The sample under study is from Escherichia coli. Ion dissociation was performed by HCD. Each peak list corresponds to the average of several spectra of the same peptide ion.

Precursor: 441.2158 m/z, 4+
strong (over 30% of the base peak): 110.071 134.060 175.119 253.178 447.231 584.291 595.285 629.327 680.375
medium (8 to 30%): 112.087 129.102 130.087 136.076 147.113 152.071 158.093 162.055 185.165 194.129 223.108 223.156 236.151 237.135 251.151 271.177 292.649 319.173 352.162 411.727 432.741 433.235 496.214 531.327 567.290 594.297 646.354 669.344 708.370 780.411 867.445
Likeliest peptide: YAQEHH(ox)LSPVHQSGR, probability 0.75 / YAQEH(ox)HLSPVHQSGR, probability 0.20
The peaks do not settle the modification site.
Explained peaks, assuming the first: 110.071 immonium H, 112.087 immonium R-17, 136.076 immonium Y, 158.093 y1-17, 175.119 y1, 292.649 y5^2, 319.173 y3, 447.231 y4, 567.290 y10^2, 584.291 y5, 780.411 y7, 867.445 y8